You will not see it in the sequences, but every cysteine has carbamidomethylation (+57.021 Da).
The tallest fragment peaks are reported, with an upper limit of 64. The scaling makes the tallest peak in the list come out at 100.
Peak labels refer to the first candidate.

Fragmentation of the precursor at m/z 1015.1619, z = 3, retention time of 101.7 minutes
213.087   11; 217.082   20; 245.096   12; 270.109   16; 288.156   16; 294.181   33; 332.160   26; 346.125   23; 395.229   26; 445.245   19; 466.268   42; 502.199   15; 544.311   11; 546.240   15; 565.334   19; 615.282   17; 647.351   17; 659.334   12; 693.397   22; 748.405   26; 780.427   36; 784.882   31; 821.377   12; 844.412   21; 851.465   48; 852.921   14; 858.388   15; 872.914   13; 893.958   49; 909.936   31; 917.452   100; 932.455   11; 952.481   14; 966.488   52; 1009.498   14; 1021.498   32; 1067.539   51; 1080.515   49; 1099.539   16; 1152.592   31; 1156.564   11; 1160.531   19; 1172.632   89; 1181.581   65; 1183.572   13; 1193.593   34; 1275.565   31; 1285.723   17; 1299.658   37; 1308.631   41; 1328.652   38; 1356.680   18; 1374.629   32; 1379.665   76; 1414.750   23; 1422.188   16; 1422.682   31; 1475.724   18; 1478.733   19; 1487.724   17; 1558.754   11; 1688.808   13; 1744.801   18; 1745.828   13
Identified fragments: {"PD internal": 213.087, "SE internal": 217.082, "GPD internal": 270.109, "b3": 288.156, "y2": 294.181, "SEE internal": 346.125, "y3": 395.229, "y4": 466.268, "b5": 546.240, "y5": 565.334, "b6": 659.334, "y7": 693.397, "y8": 780.427, "b14^2+": 784.882, "y16^2+": 844.412, "y9": 851.465, "y17^2+": 872.914, "y10": 966.488, "prec-NH3^3+": 1009.498, "b9-H2O": 1021.498, "y11": 1067.539, "b10": 1152.592, "y12": 1181.581, "b11": 1299.658, "y13": 1328.652, "b12": 1356.680, "y26^2+": 1422.188, "y26^2+ isotope": 1422.682, "y14": 1475.724}
Likeliest peptide: TVSEELDKHLFGPDFFNTDASGAVATFK, very high
Elemental formula: C138H203N33O45 | Backbone bonds with an ion: 19 of 27 | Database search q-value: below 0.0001 | Measured neutral mass: 3042.464 Da

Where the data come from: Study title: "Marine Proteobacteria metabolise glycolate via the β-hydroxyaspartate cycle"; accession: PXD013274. Organism(s): Paracoccus denitrificans PD1222. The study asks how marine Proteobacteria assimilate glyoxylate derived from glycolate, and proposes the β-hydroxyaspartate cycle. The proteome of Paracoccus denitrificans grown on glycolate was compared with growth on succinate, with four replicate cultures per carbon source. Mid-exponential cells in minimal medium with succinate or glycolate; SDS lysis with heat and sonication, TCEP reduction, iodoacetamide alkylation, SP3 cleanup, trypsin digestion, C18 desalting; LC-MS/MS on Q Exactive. Sample details: strain: PD1222; material: cells; time: mid-exponential phase; extract: SDS lysate, tryptic peptides (SP3). The proteins had been digested by trypsin. The instrument in this experiment was Q Exactive.